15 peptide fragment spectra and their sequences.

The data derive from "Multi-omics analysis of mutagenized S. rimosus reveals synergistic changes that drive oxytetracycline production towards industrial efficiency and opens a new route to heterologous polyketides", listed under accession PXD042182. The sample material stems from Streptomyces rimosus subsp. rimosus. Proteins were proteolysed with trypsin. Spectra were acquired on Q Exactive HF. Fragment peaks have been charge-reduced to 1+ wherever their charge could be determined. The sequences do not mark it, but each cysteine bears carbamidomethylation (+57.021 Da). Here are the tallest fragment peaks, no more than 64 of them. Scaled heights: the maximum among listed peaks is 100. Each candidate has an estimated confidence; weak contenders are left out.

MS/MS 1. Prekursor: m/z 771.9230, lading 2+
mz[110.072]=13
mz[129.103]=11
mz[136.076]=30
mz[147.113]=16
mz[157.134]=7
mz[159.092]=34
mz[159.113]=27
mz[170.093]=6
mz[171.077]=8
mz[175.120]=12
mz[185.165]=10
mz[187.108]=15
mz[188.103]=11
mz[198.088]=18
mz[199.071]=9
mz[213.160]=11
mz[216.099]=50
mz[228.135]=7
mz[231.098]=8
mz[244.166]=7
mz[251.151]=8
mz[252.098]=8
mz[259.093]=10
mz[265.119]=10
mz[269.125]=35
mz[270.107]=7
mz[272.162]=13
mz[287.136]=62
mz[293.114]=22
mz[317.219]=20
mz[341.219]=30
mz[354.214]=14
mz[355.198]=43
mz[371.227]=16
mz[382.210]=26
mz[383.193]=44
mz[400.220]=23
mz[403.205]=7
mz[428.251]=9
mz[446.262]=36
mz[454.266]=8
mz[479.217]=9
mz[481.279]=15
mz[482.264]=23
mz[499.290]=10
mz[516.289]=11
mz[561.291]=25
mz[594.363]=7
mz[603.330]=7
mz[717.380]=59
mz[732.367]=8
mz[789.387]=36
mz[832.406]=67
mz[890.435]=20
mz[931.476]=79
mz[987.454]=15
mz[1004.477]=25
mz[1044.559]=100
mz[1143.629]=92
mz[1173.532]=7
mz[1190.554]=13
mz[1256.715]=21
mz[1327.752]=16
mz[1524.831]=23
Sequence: QSAIVLVDGVDEGLK
Est. probability: 0.99
Mods: none | Matched intensity: 65%
Ion assignments: y1-H2O = 129.103, y1 = 147.113, internal-IV-CO = 185.165, a2 = 188.103, b2-H2O = 198.088, b2-NH3 = 199.071, internal-IV = 213.160, b2 = 216.099, b3-H2O = 269.125, b3-NH3 = 270.107, internal-SAI = 272.162, b3 = 287.136, y3 = 317.219, internal-SAIV = 371.227, b4-H2O = 382.210, b4-NH3 = 383.193, b4 = 400.220, y4-H2O = 428.251, y4 = 446.262, b5-H2O = 481.279, b5-NH3 = 482.264, b5 = 499.290, y5 = 561.291, b6-H2O = 594.363, y7 = 717.380, y8 = 832.406, y9 = 931.476, y10 = 1044.559, y11 = 1143.629, y12 = 1256.715, y13 = 1327.752

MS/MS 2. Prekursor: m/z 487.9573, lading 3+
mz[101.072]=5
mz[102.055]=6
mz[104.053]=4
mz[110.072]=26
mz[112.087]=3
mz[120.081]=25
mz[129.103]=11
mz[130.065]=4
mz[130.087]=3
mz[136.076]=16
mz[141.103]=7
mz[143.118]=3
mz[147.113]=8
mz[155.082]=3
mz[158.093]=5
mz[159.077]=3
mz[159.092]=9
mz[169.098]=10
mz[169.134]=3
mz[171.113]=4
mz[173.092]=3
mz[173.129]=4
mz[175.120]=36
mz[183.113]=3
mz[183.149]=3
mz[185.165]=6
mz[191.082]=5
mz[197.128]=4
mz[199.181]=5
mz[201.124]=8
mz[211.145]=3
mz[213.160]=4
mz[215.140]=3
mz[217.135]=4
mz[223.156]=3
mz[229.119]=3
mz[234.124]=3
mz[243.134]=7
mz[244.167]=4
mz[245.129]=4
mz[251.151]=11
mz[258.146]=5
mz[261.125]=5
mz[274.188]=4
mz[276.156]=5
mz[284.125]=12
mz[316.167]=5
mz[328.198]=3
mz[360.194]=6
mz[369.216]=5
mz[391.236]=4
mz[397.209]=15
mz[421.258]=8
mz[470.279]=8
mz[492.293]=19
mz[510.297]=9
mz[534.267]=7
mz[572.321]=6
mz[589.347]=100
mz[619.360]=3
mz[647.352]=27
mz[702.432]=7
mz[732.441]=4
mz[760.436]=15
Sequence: LHPADLILPAFVR
Est. probability: 0.99
Mods: none | Matched intensity: 68%
Ion assignments: imm. H = 110.072, imm. R-NH3 = 112.087, imm. F = 120.081, internal-PA-CO = 141.103, y1-NH3 = 158.093, internal-PA = 169.098, y1 = 175.120, internal-LP-CO = 183.149, internal-DL-CO = 201.124, internal-LP = 211.145, a2 = 223.156, internal-DL = 229.119, b2 = 251.151, y2 = 274.188, internal-PAD = 284.125, internal-PAF = 316.167, internal-PADL = 397.209, y3 = 421.258, y4 = 492.293, internal-PADLI = 510.297, b5 = 534.267, y5-NH3 = 572.321, y5 = 589.347, a6 = 619.360, b6 = 647.352, y6 = 702.432, a7 = 732.441, b7 = 760.436

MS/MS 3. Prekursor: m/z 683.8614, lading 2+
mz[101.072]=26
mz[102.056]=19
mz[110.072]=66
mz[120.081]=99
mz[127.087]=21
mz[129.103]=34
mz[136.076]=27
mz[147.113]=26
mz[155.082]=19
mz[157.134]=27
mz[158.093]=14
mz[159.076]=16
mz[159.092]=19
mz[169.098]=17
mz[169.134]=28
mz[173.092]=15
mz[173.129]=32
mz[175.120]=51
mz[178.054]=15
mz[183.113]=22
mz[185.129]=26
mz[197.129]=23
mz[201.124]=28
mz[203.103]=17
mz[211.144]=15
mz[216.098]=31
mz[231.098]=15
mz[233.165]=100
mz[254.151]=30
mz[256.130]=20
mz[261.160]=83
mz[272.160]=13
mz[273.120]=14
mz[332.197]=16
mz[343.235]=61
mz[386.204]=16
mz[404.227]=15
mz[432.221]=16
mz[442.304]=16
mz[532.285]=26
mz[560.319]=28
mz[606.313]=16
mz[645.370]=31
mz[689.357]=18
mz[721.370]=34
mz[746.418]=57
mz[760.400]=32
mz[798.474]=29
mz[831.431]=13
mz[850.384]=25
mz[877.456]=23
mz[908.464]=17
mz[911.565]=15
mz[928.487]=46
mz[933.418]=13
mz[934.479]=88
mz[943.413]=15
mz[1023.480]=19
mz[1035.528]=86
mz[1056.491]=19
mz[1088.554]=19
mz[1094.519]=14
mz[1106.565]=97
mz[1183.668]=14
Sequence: LFATGMTLQSAAR
Est. probability: 0.99
Mods: none | Matched intensity: 47%
Ion assignments: imm. Q = 101.072, imm. F = 120.081, internal-AT-H2O = 155.082, y1-NH3 = 158.093, internal-TG = 159.076, internal-AT = 173.092, y1 = 175.120, internal-QS = 216.098, a2 = 233.165, b2 = 261.160, b3 = 332.197, y4 = 404.227, y5 = 532.285, y6 = 645.370, y7 = 746.418, y8 = 877.456, y9 = 934.479, y10 = 1035.528, y11-H2O = 1088.554, y11 = 1106.565

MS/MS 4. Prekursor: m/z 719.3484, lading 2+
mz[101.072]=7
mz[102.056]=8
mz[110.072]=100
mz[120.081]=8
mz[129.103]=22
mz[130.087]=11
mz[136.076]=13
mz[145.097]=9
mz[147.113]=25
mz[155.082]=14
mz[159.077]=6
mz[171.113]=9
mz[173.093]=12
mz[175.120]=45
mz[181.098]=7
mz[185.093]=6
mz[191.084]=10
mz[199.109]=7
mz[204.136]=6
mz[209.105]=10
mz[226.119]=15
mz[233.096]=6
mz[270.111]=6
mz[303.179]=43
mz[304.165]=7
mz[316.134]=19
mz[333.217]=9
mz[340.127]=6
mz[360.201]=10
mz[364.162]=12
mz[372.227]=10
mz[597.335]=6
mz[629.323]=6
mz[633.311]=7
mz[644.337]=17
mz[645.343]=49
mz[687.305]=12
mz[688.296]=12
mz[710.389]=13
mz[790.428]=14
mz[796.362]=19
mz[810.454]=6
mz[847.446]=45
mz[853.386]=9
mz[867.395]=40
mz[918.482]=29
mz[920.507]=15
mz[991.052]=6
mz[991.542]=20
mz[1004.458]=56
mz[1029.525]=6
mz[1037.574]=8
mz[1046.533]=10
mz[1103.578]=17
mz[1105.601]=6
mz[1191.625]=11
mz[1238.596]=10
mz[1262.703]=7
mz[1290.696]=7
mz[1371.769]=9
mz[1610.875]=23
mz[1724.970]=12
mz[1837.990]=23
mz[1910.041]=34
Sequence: GGGGYQAGPYGLGQR
Est. probability: 0.99
Mods: none | Matched intensity: 23%
Ion assignments: imm. Q = 101.072, imm. Y = 136.076, y1 = 175.120, internal-AGP = 226.119, y2 = 303.179, y3 = 360.201, y7 = 790.428, y8 = 847.446, y9 = 918.482, y10-NH3 = 1029.525, y10 = 1046.533

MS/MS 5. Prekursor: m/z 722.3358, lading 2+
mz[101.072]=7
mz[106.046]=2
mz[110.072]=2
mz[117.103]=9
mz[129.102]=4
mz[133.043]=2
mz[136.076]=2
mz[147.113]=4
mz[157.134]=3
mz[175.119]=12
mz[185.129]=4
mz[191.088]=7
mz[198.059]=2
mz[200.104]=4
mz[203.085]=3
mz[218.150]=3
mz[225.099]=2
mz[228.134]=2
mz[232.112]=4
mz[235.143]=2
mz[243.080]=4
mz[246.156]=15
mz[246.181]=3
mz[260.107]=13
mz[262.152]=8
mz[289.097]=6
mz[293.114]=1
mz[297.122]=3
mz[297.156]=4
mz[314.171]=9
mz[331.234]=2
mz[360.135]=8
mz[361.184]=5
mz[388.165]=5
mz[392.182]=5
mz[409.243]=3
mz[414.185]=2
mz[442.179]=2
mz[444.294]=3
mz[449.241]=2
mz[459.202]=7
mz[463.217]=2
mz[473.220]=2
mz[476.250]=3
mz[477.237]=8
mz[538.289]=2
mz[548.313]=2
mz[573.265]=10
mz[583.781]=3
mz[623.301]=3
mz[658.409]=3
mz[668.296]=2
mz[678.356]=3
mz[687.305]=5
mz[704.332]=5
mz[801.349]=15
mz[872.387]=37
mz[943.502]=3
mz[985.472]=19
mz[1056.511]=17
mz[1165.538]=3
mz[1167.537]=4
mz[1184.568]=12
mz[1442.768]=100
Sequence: VCQAIANNPDDAR
Est. probability: 0.99
Mods: only the fixed ones | Matched intensity: 49%
Ion assignments: imm. Q = 101.072, imm. C(cam) = 133.043, internal-AI-CO = 157.134, y1 = 175.119, internal-AI = 185.129, internal-QA = 200.104, a2 = 232.112, y2 = 246.156, b2 = 260.107, internal-CQ = 289.097, internal-CQA = 360.135, y3 = 361.184, b3 = 388.165, b4-NH3 = 442.179, b4 = 459.202, internal-CQAI = 473.220, y5 = 573.265, y11-H2O 2+ = 583.781, y6 = 687.305, y7 = 801.349, y8 = 872.387, y9 = 985.472, y10 = 1056.511, y11-NH3 = 1167.537, y11 = 1184.568

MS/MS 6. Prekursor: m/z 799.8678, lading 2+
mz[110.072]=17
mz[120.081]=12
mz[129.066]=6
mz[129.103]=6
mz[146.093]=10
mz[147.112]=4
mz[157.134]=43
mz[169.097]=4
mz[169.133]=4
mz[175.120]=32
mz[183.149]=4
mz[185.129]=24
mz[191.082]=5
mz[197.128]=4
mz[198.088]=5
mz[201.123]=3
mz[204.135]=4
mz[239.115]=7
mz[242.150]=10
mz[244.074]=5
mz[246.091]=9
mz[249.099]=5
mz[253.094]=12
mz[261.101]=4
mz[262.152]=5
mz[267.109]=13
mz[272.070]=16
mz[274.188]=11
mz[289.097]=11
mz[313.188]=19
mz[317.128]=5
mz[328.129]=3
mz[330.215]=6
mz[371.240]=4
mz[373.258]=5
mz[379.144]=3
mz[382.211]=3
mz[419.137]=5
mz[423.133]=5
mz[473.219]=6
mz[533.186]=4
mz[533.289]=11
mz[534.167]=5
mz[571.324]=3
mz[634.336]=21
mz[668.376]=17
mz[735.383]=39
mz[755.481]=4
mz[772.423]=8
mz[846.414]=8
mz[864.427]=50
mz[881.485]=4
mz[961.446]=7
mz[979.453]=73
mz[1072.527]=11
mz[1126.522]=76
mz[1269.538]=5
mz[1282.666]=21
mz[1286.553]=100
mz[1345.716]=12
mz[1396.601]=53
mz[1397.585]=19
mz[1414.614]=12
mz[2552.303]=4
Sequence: ALQCFDETTCVVR
Est. probability: 0.99
Mods: only the fixed ones | Matched intensity: 71%
Ion assignments: imm. F = 120.081, a2 = 157.134, y1 = 175.120, b2 = 185.129, internal-LQ = 242.150, internal-QC-CO = 261.101, y2 = 274.188, internal-QC = 289.097, b3 = 313.188, y3 = 373.258, internal-CFD = 423.133, b4 = 473.219, y4 = 533.289, y5 = 634.336, y6 = 735.383, y7-H2O = 846.414, y7 = 864.427, y8-H2O = 961.446, y8 = 979.453, y9 = 1126.522, y10-NH3 = 1269.538, y10 = 1286.553, y11-H2O = 1396.601, y11-NH3 = 1397.585, y11 = 1414.614

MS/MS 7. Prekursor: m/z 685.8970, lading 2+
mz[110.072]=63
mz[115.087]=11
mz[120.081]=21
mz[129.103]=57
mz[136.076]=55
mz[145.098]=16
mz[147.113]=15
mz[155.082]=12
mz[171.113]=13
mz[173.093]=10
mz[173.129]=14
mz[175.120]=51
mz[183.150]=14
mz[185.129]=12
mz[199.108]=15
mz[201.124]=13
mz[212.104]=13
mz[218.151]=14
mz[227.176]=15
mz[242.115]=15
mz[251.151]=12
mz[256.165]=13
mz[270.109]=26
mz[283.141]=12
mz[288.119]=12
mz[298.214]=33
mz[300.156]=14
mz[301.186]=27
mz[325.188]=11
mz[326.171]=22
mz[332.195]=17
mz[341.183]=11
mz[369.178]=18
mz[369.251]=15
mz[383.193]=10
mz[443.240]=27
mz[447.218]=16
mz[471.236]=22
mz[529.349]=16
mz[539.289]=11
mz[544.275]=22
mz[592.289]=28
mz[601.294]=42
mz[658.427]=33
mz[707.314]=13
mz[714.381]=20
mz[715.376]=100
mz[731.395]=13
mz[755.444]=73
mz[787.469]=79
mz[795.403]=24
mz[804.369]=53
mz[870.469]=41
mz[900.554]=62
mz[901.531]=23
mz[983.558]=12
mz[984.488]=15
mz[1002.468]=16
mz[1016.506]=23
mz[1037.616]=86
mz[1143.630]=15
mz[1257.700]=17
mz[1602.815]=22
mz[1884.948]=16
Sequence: LGYHLESALLVR
Est. probability: 0.85
Runners-up: none of these (0.15)
Mods: none | Matched intensity: 35%
Ion assignments: imm. H = 110.072, imm. Y = 136.076, b2 = 171.113, y1 = 175.120, internal-ESA-H2O = 270.109, internal-ESA = 288.119, internal-ALL = 298.214, a4 = 443.240, b4 = 471.236, y6 = 658.427, y7 = 787.469, y8 = 900.554, y9 = 1037.616, y11 = 1257.700

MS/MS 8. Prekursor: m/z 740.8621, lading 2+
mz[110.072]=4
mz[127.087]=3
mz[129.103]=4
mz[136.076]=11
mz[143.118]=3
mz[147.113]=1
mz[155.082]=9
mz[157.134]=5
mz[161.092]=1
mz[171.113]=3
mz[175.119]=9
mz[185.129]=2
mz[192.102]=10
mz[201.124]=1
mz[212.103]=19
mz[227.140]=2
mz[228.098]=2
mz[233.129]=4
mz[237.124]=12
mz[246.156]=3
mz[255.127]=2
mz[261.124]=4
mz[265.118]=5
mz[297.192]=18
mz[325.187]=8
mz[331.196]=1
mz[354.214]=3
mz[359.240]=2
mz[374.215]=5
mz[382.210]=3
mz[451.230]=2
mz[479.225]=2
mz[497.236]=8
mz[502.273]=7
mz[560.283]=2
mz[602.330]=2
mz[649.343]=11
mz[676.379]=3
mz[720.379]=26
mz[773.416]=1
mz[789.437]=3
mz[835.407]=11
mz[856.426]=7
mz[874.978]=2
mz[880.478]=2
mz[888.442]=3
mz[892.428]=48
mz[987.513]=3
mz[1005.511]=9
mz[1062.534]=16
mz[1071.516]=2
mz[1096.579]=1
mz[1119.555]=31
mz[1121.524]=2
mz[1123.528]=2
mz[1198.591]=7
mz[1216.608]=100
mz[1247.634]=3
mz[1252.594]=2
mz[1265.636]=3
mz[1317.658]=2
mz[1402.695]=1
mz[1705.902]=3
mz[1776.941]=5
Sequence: YTPGGLGDAFQQAR
Est. probability: 0.99
Mods: none | Matched intensity: 75%
Ion assignments: internal-PG-CO = 127.087, imm. Y = 136.076, internal-GL-CO = 143.118, internal-PG = 155.082, internal-GL = 171.113, y1 = 175.119, internal-PGG = 212.103, a2 = 237.124, y2 = 246.156, b2 = 265.118, internal-PGGL = 325.187, y3 = 374.215, internal-PGGLG = 382.210, internal-PGGLGD = 497.236, y4 = 502.273, y11 2+ = 560.283, y5 = 649.343, y6 = 720.379, y7 = 835.407, y8 = 892.428, y9 = 1005.511, y10 = 1062.534, y11 = 1119.555, y12-H2O = 1198.591, y12 = 1216.608, y13 = 1317.658

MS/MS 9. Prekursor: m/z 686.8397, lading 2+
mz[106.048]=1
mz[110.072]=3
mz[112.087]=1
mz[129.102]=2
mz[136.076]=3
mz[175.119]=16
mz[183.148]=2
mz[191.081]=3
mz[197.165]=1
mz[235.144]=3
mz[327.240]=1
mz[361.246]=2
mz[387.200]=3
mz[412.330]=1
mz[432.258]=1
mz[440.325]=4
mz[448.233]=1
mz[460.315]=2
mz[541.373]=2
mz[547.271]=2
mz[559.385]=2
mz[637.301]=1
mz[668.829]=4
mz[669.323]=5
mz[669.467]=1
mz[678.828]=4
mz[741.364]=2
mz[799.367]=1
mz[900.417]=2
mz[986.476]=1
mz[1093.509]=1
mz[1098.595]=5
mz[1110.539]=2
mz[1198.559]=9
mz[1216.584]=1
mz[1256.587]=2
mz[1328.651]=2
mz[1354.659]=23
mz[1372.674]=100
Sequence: VYGTGHGTGRPDR
Est. probability: 0.90
Mods: none | Matched intensity: 68%
Ion assignments: imm. H = 110.072, imm. R-NH3 = 112.087, imm. Y = 136.076, y1 = 175.119, a2 = 235.144, y3 = 387.200, y8 2+ = 448.233, y11-NH3 2+ = 547.271, y12 2+ = 637.301, y7-NH3 = 741.364, b10 = 986.476, y11-NH3 = 1093.509, y11 = 1110.539, b12 = 1198.559, y12-NH3 = 1256.587, parent = 1372.674

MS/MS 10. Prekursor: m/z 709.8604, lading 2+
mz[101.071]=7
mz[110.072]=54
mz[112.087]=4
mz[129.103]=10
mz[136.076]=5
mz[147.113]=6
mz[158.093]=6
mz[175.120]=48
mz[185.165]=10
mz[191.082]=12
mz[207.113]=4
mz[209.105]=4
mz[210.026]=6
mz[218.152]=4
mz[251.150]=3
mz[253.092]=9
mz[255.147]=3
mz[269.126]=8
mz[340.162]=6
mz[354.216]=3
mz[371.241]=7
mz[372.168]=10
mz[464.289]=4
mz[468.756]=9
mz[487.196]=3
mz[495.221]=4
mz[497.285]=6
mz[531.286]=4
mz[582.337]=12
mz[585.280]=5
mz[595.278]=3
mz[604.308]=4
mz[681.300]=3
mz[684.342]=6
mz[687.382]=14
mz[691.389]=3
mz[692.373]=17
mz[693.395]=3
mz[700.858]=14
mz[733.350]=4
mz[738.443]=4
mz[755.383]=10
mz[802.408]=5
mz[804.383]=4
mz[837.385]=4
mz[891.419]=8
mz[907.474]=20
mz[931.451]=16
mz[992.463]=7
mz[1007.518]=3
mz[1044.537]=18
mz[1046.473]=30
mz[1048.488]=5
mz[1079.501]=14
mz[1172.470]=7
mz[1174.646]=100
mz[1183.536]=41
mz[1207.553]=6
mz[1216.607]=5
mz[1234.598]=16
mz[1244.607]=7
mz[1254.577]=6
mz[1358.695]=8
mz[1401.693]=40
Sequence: (ac)-SDLHGERPGGPVR
Est. probability: 0.99
Mods: acetylation on the N-terminus | Matched intensity: 44%
Ion assignments: imm. H = 110.072, imm. R-NH3 = 112.087, y1-NH3 = 158.093, y1 = 175.120, internal-LH = 251.150, y3-NH3 = 354.216, y3 = 371.241, b4 = 495.221, y10 2+ = 531.286, y6 = 582.337, parent-H2O 2+ = 700.858, y7 = 738.443, b7 = 837.385, y9-NH3 = 907.474, y10-NH3 = 1044.537, b10 = 1048.488, y11 = 1174.646, a12 = 1216.607, b12 = 1244.607

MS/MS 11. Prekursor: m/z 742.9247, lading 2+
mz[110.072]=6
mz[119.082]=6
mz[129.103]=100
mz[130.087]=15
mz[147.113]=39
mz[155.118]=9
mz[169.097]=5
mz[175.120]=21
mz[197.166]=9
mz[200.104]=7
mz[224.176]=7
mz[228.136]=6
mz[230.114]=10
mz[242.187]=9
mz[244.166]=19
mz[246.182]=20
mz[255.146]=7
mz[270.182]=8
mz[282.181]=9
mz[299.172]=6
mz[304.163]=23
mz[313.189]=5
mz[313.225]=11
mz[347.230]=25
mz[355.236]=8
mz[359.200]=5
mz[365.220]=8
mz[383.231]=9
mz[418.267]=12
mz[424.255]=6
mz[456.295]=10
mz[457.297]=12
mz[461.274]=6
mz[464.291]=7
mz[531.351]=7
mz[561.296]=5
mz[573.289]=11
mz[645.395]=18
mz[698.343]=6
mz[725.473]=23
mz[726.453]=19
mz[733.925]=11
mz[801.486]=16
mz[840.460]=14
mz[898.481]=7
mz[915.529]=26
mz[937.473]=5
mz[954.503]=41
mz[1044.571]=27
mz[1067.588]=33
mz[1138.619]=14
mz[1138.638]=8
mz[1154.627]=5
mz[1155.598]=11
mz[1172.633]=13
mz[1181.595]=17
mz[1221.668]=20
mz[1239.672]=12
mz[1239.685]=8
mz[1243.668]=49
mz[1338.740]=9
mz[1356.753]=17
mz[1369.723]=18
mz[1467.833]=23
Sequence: KLAQENGVNLATVK
Est. probability: 0.99
Mods: none | Matched intensity: 66%
Ion assignments: y1-H2O = 129.103, y1-NH3 = 130.087, y1 = 147.113, internal-AQ = 200.104, b2-H2O = 224.176, internal-NL = 228.136, b2 = 242.187, y2 = 246.182, internal-NLA = 299.172, internal-LAQ = 313.189, b3 = 313.225, y3 = 347.230, y4 = 418.267, b4-NH3 = 424.255, y5 = 531.351, y6 = 645.395, y7-H2O = 726.453, parent-H2O 2+ = 733.925, y8 = 801.486, b8 = 840.460, y9 = 915.529, b9-NH3 = 937.473, b9 = 954.503, y10 = 1044.571, b10 = 1067.588, b11 = 1138.619, y11-H2O = 1154.627, y11-NH3 = 1155.598, y11 = 1172.633, b12-H2O = 1221.668, b12 = 1239.672, y12 = 1243.668, b13 = 1338.740, y13 = 1356.753

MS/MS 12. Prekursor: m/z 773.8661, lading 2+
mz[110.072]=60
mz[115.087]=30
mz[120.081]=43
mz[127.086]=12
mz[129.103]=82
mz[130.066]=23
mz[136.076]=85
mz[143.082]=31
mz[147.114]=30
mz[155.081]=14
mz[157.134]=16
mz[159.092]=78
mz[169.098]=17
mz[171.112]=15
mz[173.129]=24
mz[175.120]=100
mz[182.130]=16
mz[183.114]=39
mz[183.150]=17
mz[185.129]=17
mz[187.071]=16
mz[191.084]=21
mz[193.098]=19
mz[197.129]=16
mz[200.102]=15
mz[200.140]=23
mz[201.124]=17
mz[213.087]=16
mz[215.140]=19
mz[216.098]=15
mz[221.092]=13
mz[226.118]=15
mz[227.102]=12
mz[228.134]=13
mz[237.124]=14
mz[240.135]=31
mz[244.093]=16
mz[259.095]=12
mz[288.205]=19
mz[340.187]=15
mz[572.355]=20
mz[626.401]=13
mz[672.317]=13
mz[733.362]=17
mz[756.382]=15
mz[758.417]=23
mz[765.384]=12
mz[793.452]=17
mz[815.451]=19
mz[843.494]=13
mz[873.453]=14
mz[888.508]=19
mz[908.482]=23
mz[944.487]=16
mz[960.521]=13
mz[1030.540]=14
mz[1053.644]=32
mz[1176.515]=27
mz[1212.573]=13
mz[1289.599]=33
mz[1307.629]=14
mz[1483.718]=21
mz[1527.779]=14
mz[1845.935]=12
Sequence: AAGEYM(ox)DGFTSIIR
Est. probability: 0.90
Mods: oxidation on M6 | Matched intensity: 24%
Ion assignments: a2 = 115.087, imm. F = 120.081, imm. Y = 136.076, b2 = 143.082, y1 = 175.120, b3 = 200.102, y2 = 288.205, y7 = 793.452, y8 = 908.482

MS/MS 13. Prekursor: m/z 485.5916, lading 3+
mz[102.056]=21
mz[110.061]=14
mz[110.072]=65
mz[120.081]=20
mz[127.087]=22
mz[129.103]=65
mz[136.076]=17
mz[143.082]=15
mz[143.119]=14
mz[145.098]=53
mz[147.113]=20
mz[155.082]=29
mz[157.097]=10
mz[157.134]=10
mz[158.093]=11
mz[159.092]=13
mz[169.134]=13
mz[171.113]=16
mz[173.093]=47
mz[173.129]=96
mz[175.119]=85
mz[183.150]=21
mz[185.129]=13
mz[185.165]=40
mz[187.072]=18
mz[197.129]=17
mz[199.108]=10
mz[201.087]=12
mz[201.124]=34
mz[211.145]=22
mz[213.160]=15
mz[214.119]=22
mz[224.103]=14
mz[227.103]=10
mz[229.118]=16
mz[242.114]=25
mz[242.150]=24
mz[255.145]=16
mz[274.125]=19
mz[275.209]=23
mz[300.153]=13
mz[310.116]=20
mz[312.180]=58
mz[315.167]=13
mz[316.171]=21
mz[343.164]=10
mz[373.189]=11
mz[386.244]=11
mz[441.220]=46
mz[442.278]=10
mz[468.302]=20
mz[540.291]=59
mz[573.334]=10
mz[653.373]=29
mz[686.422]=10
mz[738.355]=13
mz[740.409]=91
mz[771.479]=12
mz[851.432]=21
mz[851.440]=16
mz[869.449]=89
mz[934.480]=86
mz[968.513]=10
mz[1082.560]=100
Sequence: ATSLGGVESLVEHR
Est. probability: 0.99
Mods: none | Matched intensity: 66%
Ion assignments: imm. E = 102.056, imm. H = 110.072, internal-GV-CO = 129.103, internal-LG-CO = 143.119, a2 = 145.098, b2-H2O = 155.082, internal-GV = 157.097, y1-NH3 = 158.093, internal-LG = 171.113, b2 = 173.093, internal-SL-CO = 173.129, y1 = 175.119, internal-LV-CO = 185.165, internal-SL = 201.124, internal-LV = 213.160, internal-GGV = 214.119, internal-VE = 229.118, b3-H2O = 242.114, y2 = 312.180, internal-SLGG = 315.167, internal-GGVE = 343.164, y3 = 441.220, y4 = 540.291, y5 = 653.373, y6 = 740.409, y7-H2O = 851.440, y7 = 869.449, y8 = 968.513, y10 = 1082.560

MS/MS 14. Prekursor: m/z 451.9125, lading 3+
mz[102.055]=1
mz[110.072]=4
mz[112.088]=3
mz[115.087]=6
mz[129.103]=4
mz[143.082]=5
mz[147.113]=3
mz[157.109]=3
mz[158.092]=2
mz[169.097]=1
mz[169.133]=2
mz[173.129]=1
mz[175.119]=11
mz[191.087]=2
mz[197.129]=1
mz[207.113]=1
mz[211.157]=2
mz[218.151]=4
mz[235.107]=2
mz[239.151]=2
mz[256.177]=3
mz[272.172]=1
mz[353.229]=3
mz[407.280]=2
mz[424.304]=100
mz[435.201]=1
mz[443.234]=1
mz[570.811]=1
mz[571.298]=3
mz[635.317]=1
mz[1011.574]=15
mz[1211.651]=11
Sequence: AAAEPVRDQAVAR
Est. probability: 0.90
Mods: none | Matched intensity: 30%
Ion assignments: imm. E = 102.055, imm. R-NH3 = 112.088, a2 = 115.087, b2 = 143.082, y1-H2O = 157.109, y1-NH3 = 158.092, y1 = 175.119, internal-PVR = 353.229, y10 2+ = 570.811, y9 = 1011.574, y11 = 1211.651

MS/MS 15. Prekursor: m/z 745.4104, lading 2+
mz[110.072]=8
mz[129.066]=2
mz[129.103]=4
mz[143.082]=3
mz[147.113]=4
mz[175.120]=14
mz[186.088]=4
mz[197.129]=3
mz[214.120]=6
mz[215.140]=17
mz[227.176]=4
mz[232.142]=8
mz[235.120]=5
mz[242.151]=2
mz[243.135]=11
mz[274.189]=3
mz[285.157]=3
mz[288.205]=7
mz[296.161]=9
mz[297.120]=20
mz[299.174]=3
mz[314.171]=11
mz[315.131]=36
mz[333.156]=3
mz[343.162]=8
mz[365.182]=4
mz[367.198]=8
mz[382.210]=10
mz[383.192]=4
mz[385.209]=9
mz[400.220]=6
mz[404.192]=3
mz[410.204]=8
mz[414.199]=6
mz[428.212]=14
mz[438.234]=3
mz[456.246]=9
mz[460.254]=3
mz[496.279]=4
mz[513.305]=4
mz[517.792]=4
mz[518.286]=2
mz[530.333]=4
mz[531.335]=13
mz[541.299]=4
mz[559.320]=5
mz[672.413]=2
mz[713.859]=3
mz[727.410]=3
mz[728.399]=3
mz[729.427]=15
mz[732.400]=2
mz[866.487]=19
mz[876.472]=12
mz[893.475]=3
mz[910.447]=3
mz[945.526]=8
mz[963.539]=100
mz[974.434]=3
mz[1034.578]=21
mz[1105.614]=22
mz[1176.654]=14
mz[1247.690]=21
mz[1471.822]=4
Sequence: EIAAAAPHGIVVEGR
Est. probability: 0.99
Mods: none | Matched intensity: 61%
Ion assignments: imm. H = 110.072, internal-AA = 143.082, y1 = 175.120, internal-AAA = 214.120, a2 = 215.140, y2 = 232.142, internal-PH = 235.120, b2 = 243.135, internal-AAAA = 285.157, b3-H2O = 296.161, b3 = 314.171, b4-H2O = 367.198, b4 = 385.209, b5-H2O = 438.234, b5 = 456.246, y4 = 460.254, y10 2+ = 517.792, y5 = 559.320, y6 = 672.413, y7 = 729.427, y8 = 866.487, y9-H2O = 945.526, y9 = 963.539, y10 = 1034.578, y11 = 1105.614, y12 = 1176.654, y13 = 1247.690